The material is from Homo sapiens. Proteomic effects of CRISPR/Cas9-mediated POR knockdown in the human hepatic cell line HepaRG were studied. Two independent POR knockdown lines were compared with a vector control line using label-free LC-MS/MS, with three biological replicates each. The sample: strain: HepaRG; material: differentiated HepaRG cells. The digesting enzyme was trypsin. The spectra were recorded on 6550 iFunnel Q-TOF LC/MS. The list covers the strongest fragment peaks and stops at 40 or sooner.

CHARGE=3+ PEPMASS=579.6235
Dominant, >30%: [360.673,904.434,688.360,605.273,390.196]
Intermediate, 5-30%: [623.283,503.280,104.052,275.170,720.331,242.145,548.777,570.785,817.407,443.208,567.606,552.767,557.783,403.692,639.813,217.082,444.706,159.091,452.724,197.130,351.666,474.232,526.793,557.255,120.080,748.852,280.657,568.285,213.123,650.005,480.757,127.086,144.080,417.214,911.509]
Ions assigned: 275.170 y2 +QK, 390.196 y3 +D, 503.280 y4 +L, 688.360 y6 +GQ, 817.407 y7 +E, 904.434 y8 +S, 452.724 y8++, 557.783 y10++ +PL, 623.283 b5, 720.331 b6 +P, 548.777 y10-H2O++, 605.273 b5-H2O, 217.082 int(SE), 104.052 immonium M
Proposed sequence: QLMSYPLSEGQLDQK (prob. 99%)
PTMs: none | Elemental formula: C75H121N19O26S | Precursor error: +2.1 ppm | Share of listed intensity explained: 49% | Backbone bonds with an ion: 8 of 14 | Protein match: Liver carboxylesterase 1 (CES1, P23141) | Location: 362-376 | Species: Homo sapiens | Measured neutral mass: 1735.849 Da | Termini: one end was not made by the enzyme